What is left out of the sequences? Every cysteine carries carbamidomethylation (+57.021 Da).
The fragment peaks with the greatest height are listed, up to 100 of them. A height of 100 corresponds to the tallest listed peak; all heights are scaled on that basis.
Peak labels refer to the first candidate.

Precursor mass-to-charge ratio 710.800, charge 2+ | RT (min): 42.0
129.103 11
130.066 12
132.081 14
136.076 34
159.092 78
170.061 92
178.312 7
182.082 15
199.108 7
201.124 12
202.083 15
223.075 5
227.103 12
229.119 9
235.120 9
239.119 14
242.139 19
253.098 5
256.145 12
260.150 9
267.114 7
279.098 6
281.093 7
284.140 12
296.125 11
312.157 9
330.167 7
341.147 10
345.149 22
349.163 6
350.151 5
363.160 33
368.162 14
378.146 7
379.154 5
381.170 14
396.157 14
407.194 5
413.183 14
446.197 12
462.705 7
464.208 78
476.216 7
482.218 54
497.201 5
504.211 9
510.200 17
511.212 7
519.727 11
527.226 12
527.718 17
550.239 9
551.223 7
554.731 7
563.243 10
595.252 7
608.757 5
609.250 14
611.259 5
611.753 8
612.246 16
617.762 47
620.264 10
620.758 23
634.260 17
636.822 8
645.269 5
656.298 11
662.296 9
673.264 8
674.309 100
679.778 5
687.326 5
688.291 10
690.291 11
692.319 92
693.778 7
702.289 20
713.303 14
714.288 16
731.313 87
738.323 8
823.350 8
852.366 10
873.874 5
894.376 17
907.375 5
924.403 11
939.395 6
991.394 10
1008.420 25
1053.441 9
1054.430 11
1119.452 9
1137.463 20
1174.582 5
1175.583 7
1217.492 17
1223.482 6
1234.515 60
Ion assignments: 182.082 y1, 296.125 y2, 497.201 y4, 634.260 y5, 731.313 y6, 894.376 y7, 1008.420 y8, 1137.463 y9, 1234.515 y10, 617.762 y10(2+), 284.140 b2, 413.183 b3, 527.226 b4, 690.291 b5, 924.403 b7, 462.705 b7(2+), 519.727 b8(2+), 563.243 b9(2+), 620.264 b10(2+), 279.098 y2-17, 713.303 y6-18, 714.288 y6-17, 991.394 y8-17, 1119.452 y9-18, 1217.492 y10-17, 608.757 y10-18(2+), 609.250 y10-17(2+), 510.200 b4-17, 673.264 b5-17, 907.375 b7-17, 511.212 b8-17(2+), 554.731 b9-17(2+), 611.259 b10-18(2+), 611.753 b10-17(2+), 256.145 a2, 662.296 a5, 702.289 parent-17(2+), 199.108 PE-28 internal, 202.083 NS internal, 227.103 PE internal, 235.120 PH internal, 341.147 PEN internal, 349.163 PHN internal, 504.211 PENY internal, 550.239 PHNSN internal, 738.323 PENYPH internal, 136.076 Y immonium, 159.092 W immonium
Proposed peptide: WPENYPHNSNY (99%)
Molecular formula: C65H81N17O20 | Taxon: Homo sapiens | Residues the ladder does not order: none

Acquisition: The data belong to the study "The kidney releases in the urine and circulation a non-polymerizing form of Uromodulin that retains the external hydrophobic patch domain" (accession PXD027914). Sample origin: Homo sapiens. Sample conditions: method: Orbitrap Fusion Lumos, chymotrypsin digest, EThcD. The digesting enzyme was chymotrypsin. The fragmentation method was HCD.